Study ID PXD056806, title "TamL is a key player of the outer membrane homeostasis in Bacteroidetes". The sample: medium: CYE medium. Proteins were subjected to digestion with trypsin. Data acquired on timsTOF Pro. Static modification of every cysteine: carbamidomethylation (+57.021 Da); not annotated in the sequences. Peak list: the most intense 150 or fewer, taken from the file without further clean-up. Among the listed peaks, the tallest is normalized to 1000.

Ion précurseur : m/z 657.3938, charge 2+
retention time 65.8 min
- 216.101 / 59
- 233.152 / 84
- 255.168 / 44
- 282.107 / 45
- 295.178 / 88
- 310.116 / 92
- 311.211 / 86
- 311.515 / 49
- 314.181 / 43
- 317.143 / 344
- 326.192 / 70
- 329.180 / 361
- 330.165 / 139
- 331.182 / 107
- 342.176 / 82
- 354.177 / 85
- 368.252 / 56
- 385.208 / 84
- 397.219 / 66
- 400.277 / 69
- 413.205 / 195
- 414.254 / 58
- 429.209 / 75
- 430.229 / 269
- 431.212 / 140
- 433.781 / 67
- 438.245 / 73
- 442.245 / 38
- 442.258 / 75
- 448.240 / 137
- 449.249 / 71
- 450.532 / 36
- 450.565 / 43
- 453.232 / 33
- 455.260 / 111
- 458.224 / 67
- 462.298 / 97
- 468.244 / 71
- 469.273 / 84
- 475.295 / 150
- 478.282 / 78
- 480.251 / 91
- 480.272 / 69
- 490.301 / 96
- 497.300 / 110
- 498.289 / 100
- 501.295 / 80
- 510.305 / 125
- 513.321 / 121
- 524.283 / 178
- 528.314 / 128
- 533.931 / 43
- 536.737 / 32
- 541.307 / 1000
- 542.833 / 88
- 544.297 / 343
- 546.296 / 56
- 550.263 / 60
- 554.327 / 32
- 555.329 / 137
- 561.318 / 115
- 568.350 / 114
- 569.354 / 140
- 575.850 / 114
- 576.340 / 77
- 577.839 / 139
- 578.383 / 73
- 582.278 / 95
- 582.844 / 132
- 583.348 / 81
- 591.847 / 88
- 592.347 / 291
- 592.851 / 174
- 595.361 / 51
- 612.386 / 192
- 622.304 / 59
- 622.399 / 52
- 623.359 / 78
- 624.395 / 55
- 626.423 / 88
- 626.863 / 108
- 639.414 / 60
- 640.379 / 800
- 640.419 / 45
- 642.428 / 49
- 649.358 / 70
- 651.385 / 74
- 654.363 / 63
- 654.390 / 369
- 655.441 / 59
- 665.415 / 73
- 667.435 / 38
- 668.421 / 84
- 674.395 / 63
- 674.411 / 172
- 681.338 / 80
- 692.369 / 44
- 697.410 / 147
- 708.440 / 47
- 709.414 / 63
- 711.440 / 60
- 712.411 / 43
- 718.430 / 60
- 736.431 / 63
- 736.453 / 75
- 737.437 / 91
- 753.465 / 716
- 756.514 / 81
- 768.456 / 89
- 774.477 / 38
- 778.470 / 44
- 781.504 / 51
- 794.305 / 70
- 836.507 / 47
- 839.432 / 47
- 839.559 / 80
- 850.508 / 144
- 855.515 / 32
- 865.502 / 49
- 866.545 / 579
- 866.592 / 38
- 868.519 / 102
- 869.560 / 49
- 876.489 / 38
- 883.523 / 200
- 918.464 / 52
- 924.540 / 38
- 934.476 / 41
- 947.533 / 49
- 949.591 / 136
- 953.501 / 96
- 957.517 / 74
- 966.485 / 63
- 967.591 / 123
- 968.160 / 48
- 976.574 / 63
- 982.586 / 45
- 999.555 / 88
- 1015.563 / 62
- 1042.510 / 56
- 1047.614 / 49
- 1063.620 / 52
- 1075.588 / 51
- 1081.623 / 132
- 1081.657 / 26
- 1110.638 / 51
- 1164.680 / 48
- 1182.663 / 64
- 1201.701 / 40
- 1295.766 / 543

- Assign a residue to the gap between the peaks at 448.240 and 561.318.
  gap=113.078; residue=leucine or isoleucine (L/I); residue mass=113.084

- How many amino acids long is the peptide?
  Residues: 13.

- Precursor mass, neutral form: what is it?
  Neutral mass: 1312.773 Da; formula: (m/z − 1.00728) × 2.

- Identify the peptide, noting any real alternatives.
  AKGGQVVLLTNTL [0.99]

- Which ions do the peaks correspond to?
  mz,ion
233.15,y_2
314.18,b_4
317.14,internal TNT
329.18,y_3-H2O
330.17,y_3-NH3
342.18,internal GGQV
430.23,y_4-H2O
431.21,y_4-NH3
433.78,b_9++
442.25,b_5
448.24,y_4
475.30,b_10-H2O++
524.28,b_6-NH3
541.31,b_6
544.30,y_5-NH3
561.32,y_5
582.84,b_12-H2O++
583.35,b_12-H2O++ 13C
591.85,b_12++
612.39,a_7
623.36,b_7-NH3
640.38,b_7
674.41,y_6
736.43,b_8-NH3
753.47,b_8
855.52,y_8-NH3
866.55,b_9
949.59,b_10-H2O
967.59,b_10
982.59,y_9-H2O
1063.62,b_11-H2O
1081.62,b_11
1164.68,b_12-H2O
1182.66,b_12

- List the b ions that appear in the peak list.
  b4, b5, b6, b7, b8, b9, b10, b11 and b12.

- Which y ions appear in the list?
  y2, y4, y5 and y6.